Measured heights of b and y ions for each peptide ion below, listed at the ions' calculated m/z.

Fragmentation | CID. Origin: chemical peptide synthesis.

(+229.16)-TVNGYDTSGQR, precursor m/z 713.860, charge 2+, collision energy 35
<peaks>
303.178	30 y2
331.218	110 b1
360.199	30 y3
413.688	30 y7^2+
430.286	130 b2
447.231	50 y4
544.329	130 b3
548.279	999 y5
601.351	50 b4
663.306	50 y6
764.414	60 b5
879.441	799 b6
883.390	370 y8
980.489	80 b7
997.433	130 y9
1067.521	50 b8
1096.502	80 y10
1124.542	20 b9
1252.601	110 b10
</peaks>

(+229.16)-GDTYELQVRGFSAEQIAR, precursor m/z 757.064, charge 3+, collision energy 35
<peaks>
287.192	20 b1
359.240	20 y3
402.219	190 b2
487.299	170 y4
489.754	20 y9^2+
503.266	90 b3
567.804	30 y10^2+
616.341	50 y5
617.339	50 y11^2+
646.346	180 b9^2+
666.330	140 b4
674.857	30 b10^2+
681.368	30 y12^2+
687.378	70 y6
737.910	999 y13^2+
748.391	80 b11^2+
774.410	120 y7
791.907	90 b12^2+
795.372	579 b5
802.431	40 y14^2+
827.425	190 b13^2+
883.963	80 y15^2+
891.947	609 b14^2+
908.456	130 b6
921.479	50 y8
934.487	649 y16^2+
955.976	739 b15^2+
978.500	330 y9
992.000	40 y17^2+
1012.518	240 b16^2+
1036.515	130 b7
1048.036	390 b17^2+
1135.583	40 b8
</peaks>

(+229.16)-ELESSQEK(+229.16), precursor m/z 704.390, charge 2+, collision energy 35
<peaks>
359.213	723 b1
376.276	775 y1
472.297	379 b2
505.318	293 y2
601.339	999 b3
633.377	224 y3
688.371	431 b4
720.409	362 y4
775.404	224 b5
807.441	879 y5
903.462	258 b6
936.484	586 y6
1032.505	586 b7
1049.568	810 y7
</peaks>

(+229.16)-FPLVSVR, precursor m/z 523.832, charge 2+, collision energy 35
<peaks>
175.119	150 y1
230.648	20 y4^2+
274.187	20 y2
361.219	30 y3
377.239	549 b1
460.288	20 y4
573.372	10 y5
587.375	170 b3
670.425	999 y6
686.444	260 b4
773.476	250 b5
872.544	180 b6
</peaks>

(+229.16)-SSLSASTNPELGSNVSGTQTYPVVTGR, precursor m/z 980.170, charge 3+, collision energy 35
<peaks>
333.188	49 y3
404.234	12 b2
432.257	73 y4
510.777	24 y9^2+
517.318	85 b3
531.325	37 y5
561.301	24 y10^2+
589.812	37 y11^2+
604.350	85 b4
628.378	999 y6
633.328	85 y12^2+
675.387	158 b5
682.862	24 y13^2+
739.884	37 y14^2+
762.419	134 b6
783.400	49 y15^2+
791.441	280 y7
811.910	61 y16^2+
863.467	183 b7
868.452	61 y17^2+
892.489	256 y8
932.974	122 y18^2+
1020.547	97 y9
1038.521	73 y20^2+
1074.563	231 b9
1121.595	85 y10
1132.561	134 y22^2+
1168.080	61 y23^2+
1178.616	146 y11
1203.605	110 b10
1211.596	61 y24^2+
1265.648	158 y12
1268.138	61 y25^2+
1311.654	37 y26^2+
1316.690	231 b11
1364.717	24 y13
1373.711	61 b12
1460.743	49 b13
1478.760	12 y14
1565.792	12 y15
1574.786	37 b14
1622.813	24 y16
1673.854	61 b15
1735.897	12 y17
1760.886	12 b16
</peaks>

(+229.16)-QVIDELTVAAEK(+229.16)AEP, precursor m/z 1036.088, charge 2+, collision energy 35
<peaks>
358.229	40 b1
457.297	40 b2
570.381	40 b3
629.366	10 y10^2+
673.408	40 y4
685.408	160 b4
802.451	30 y5
814.451	60 b5
873.488	50 y6
878.516	170 b12^2+
914.035	220 b13^2+
927.535	80 b6
944.525	100 y7
978.556	999 b14^2+
1043.593	10 y8
1127.651	30 b8
1144.641	50 y9
1198.688	50 b9
1257.725	30 y10
1269.725	20 b10
1386.768	90 y11
1398.768	30 b11
1501.795	30 y12
1614.879	20 y13
1713.947	20 y14
</peaks>

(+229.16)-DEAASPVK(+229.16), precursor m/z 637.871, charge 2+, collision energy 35
<peaks>
330.218	10 y4^2+
345.197	440 b1
376.276	579 y1
474.240	559 b2
475.344	220 y2
545.277	509 b3
572.397	999 y3
616.314	769 b4
659.429	500 y4
703.346	679 b5
730.466	370 y5
800.399	80 b6
801.503	490 y6
899.467	310 b7
930.546	300 y7
</peaks>

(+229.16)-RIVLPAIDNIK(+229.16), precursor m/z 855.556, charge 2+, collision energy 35
<peaks>
376.276	320 y1
386.271	80 b1
489.360	100 y2
499.355	60 b2
554.358	70 b8^2+
556.847	20 y8^2+
598.424	80 b3
603.403	929 y3
611.379	100 b9^2+
662.924	10 y10^2+
667.922	30 b10^2+
711.508	170 b4
718.430	150 y4
808.561	40 b5
831.514	210 y5
879.598	40 b6
902.551	30 y6
992.682	80 b7
999.604	250 y7
1107.709	999 b8
1112.688	130 y8
1211.756	110 y9
1221.752	90 b9
1324.840	120 y10
1334.836	150 b10
</peaks>

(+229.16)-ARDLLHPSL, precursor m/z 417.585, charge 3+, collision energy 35
<peaks>
219.134	20 y2
286.671	30 b3^2+
316.187	210 y3
340.211	40 y6^2+
399.755	100 b5^2+
468.285	999 b6^2+
560.327	30 b8^2+
</peaks>

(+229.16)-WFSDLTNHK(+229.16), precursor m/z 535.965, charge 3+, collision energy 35
<peaks>
257.171	240 y2^2+
314.192	190 y3^2+
364.716	110 y4^2+
376.276	480 y1
416.250	40 b1
421.258	999 y5^2+
478.772	10 y6^2+
513.335	290 y2
522.288	10 y7^2+
563.318	30 b2
595.822	50 y8^2+
615.809	180 b8^2+
627.378	160 y3
650.350	30 b3
728.425	40 y4
765.377	879 b4
878.461	160 b5
979.509	120 b6
1093.552	110 b7
</peaks>

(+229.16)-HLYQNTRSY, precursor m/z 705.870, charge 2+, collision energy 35
<peaks>
269.113	30 y2
367.229	609 b1
386.221	70 b4^2+
425.214	80 y3
443.243	100 b5^2+
466.217	20 y7^2+
480.313	529 b2
493.766	70 b6^2+
522.759	20 y8^2+
526.262	100 y4
571.817	949 b7^2+
615.333	440 b8^2+
640.305	160 y5
643.377	370 b3
768.363	280 y6
771.435	310 b4
885.478	250 b5
931.427	929 y7
986.526	120 b6
1044.511	999 y8
</peaks>

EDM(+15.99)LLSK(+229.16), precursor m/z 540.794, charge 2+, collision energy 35
<peaks>
376.276	330 y1
392.112	40 b3
418.759	50 y5^2+
463.308	999 y2
476.273	20 y6^2+
505.196	140 b4
576.392	270 y3
618.280	320 b5
689.476	70 y4
705.312	90 b6
</peaks>

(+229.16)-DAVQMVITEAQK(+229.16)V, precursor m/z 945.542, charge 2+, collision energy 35
<peaks>
345.197	200 b1
416.234	250 b2
475.344	160 y2
515.303	340 b3
603.403	130 y3
643.361	519 b4
674.440	380 y4
773.447	30 y12^2+
774.402	639 b5
803.482	210 y5
873.470	959 b6
887.003	999 b12^2+
904.530	639 y6
986.554	420 b7
1017.614	699 y7
1087.602	130 b8
1116.683	440 y8
1216.645	150 b9
1247.723	350 y9
1287.682	120 b10
1375.782	360 y10
1415.740	80 b11
1474.850	110 y11
1545.887	130 y12
</peaks>

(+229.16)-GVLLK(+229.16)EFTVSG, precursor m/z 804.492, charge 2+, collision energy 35
<peaks>
287.192	50 b1
386.260	130 b2
485.347	170 b5^2+
498.782	10 y7^2+
499.344	140 b3
549.868	529 b6^2+
611.866	10 y9^2+
612.428	120 b4
623.402	629 b7^2+
673.926	999 b8^2+
723.460	739 b9^2+
766.976	739 b10^2+
969.686	50 b5
996.556	160 y7
1098.729	60 b6
1109.640	120 y8
1222.724	130 y9
1245.797	30 b7
1321.793	20 y10
1346.845	20 b8
</peaks>